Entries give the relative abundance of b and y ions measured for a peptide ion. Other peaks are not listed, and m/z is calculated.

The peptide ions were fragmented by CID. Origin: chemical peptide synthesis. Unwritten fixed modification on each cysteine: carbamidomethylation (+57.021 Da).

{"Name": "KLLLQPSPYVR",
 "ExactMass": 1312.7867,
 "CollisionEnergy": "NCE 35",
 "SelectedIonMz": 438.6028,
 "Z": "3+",
 "mz": [175.119,178.139,219.129,234.681,242.186,267.655,274.187,298.710,311.171,347.237,355.270,359.698,390.753,423.727,439.279,468.354,480.269,520.811,534.303,593.353,596.413,621.336,693.466,718.388,780.498,959.531],
 "height": [0.014,0.001,0.002,0.003,0.030,0.150,0.008,0.291,0.002,0.029,0.047,0.458,1.000,0.021,0.001,0.161,0.005,0.007,0.836,0.026,0.258,0.013,0.002,0.238,0.043,0.001],
 "assignment": ["y1+","b3++","y3++","b4++","b2+","y4++","y2+","b5++","y5++","b6++","b3+","y6++","b7++","y7++","b8++","b4+","y8++","b9++","y4+","y10++","b5+","y5+","b6+","y6+","b7+","y8+"]}

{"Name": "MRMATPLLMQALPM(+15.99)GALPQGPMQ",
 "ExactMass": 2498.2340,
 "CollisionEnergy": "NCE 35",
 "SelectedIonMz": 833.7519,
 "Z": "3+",
 "mz": [278.117,288.149,296.141,375.170,401.209,419.189,432.191,457.751,490.226,523.271,560.250,587.301,591.274,622.819,657.302,679.361,688.327,770.387,801.405,801.411,841.424,865.435,898.445,914.495,921.977,970.503,1034.532,1045.480,1045.536,1063.043,1111.569,1142.533,1173.594,1177.090,1184.604,1244.631,1255.617,1326.654,1357.715,1454.713,1454.768,1585.754,1601.803,1729.862],
 "height": [0.005,0.002,0.004,0.062,0.017,0.006,0.112,0.076,0.017,0.167,0.024,0.068,0.112,0.435,0.819,0.599,0.076,0.230,0.301,0.301,0.023,0.197,0.047,0.394,1.000,0.059,0.443,0.115,0.115,0.461,0.075,0.562,0.016,0.689,0.007,0.018,0.128,0.063,0.040,0.077,0.077,0.009,0.002,0.002],
 "assignment": ["y2+","b2+","b5++","y3+","b7++","b3+","y4+","b8++","b4+","b9++","y5+","b10++","b5+","b11++","y6+","b12++","b6+","y7+","b14++","b7+","y8+","b16++","y9+","b8+","b17++","b18++","b19++","y10+","b9+","b20++","b21++","y11+","b10+","b22++","y22++","b11+","y12+","y13+","b12+","y14+","b13+","y15+","b14+","b16+"]}

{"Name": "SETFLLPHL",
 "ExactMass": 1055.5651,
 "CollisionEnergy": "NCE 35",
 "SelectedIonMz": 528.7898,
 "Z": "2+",
 "mz": [217.082,240.152,269.161,318.130,366.214,370.229,420.753,463.243,465.198,479.298,485.274,578.282,592.382,691.366,739.450,788.419,840.498,925.478,969.540],
 "height": [0.337,0.003,0.153,0.177,0.655,0.032,0.302,0.551,0.140,1.000,0.094,0.490,0.556,0.324,0.359,0.008,0.708,0.134,0.002],
 "assignment": ["b2+","y4++","y2+","b3+","y3+","y6++","y7++","b8++","b4+","y4+","y8++","b5+","y5+","b6+","y6+","b7+","y7+","b8+","y8+"]}

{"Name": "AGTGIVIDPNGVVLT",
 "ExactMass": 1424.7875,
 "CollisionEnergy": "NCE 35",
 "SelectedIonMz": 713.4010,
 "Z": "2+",
 "mz": [230.114,233.150,287.135,332.218,400.219,431.286,488.308,499.287,602.351,612.372,699.404,727.398,814.430,824.451,927.515,938.494,995.516,1026.583,1094.584,1139.667,1193.652,1196.688,1297.736,1306.737,1354.758],
 "height": [0.007,0.121,0.019,0.042,0.164,0.052,0.133,0.241,0.265,0.753,0.642,0.199,0.751,0.066,0.140,0.072,0.059,0.308,0.513,0.026,1.000,0.029,0.025,0.019,0.002],
 "assignment": ["b3+","y2+","b4+","y3+","b5+","y4+","y5+","b6+","y6+","b7+","y7+","b8+","y8+","b9+","y9+","b10+","b11+","y10+","b12+","y11+","b13+","y12+","y13+","b14+","y14+"]}